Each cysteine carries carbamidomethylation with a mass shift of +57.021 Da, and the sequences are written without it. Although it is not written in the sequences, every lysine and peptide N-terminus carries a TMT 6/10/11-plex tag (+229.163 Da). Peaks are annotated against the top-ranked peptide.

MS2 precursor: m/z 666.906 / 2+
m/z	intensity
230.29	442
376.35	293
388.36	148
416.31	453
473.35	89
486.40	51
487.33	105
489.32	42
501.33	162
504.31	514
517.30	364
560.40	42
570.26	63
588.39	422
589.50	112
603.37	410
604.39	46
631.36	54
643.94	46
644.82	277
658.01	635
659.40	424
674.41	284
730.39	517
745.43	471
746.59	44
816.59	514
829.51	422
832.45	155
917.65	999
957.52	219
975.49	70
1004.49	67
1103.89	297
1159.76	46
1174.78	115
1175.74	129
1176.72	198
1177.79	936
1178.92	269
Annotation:
  376.35 y1
  504.31 y2
  603.37 y3
  674.41 y4
  745.43 y5
  816.59 y6
  917.65 y7
  416.31 b1
  517.30 b2
  588.39 b3
  659.40 b4
  730.39 b5
  829.51 b6
  957.52 b7
  486.40 y2-H2O
  487.33 y2-NH3
  570.26 b3-H2O
  388.36 a1
  489.32 a2
  560.40 a3
  631.36 a4
  658.01 prec-H2O++
  589.50 b3 isotope
  604.39 y3 isotope
  746.59 y5 isotope
Sequences that fit: {"WTAAAVQK": "very high"}
Modified residues: only the fixed ones
Monoisotopic mass: 1331.7967 Da
Explained intensity: 70%
Taxon: Paratrimastix pyriformis
Neutral mass: 1331.797 Da
Order not shown by the fragments: none

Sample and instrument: In terms of species, the sample is from Paratrimastix pyriformis. The proteins were cleaved with trypsin. Instrument = Orbitrap Fusion; fragmentation = CID. MS2 resolution: low (0.5 m/z tolerance).